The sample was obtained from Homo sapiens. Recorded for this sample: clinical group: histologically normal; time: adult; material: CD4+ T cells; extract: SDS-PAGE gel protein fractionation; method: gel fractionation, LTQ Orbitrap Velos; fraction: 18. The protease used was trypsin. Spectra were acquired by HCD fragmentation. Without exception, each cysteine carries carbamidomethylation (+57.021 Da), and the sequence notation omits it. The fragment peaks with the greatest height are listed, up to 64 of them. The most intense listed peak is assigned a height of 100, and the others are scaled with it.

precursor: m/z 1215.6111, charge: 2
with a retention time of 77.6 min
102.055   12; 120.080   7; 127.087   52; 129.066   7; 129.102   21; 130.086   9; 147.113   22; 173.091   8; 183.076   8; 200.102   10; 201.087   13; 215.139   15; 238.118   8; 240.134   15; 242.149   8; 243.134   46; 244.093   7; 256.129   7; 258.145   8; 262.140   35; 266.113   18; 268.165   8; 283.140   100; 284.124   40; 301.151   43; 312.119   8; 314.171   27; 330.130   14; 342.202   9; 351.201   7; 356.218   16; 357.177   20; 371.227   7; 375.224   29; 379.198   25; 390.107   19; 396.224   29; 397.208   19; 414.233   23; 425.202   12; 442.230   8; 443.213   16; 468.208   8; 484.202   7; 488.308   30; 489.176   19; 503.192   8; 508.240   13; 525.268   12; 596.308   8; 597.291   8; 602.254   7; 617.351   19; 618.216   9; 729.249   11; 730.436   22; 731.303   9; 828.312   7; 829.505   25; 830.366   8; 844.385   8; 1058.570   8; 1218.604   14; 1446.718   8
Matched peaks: 147.113 is y(1) +K; 262.140 is y(2) +D; 375.224 is y(3) +L; 488.308 is y(4) +L; 617.351 is y(5) +E; 730.436 is y(6) +L; 829.505 is y(7) +V; 1058.570 is y(9) +ND; 1218.604 is y(10) +C; 1446.718 is y(12) +DI; 301.151 is b(2) +[Carbamyl]-EK; 414.233 is b(3) +I; 129.102 is y(1)-H2O; 130.086 is y(1)-NH3; 283.140 is b(2)-H2O; 284.124 is b(2)-NH3; 396.224 is b(3)-H2O; 397.208 is b(3)-NH3; 525.268 is b(4)-H2O; 596.308 is b(5)-H2O; 597.291 is b(5)-NH3; 173.091 is internal EA-CO; 183.076 is internal EA-H2O; 201.087 is internal EA; 215.139 is internal IE-CO; 242.149 is internal LQ; 243.134 is internal IE; 244.093 is internal QD; 312.119 is internal EAE-H2O; 314.171 is internal IEA; 330.130 is internal EAE; 342.202 is internal VLE; 356.218 is internal LEL; 357.177 is internal LQD; 371.227 is internal KIE; 390.107 is internal CND; 442.230 is internal AELQ; 443.213 is internal IEAE; 489.176 is internal CNDV; 503.192 is internal DICN; 102.055 is E immonium
Candidate: [Carbamyl]-EKIEAELQDICNDVLELLDK (firm)
Formula: C103H172N26O39S; Calculated monoisotopic mass: 2429.1996 Da; Error: +3.3 ppm; Matched intensity: 75%; Taxon: Homo sapiens; Measured neutral mass: 2429.208 Da; Order not shown by the fragments: E1-K2, E4-Q8, D9-I10, N12-D13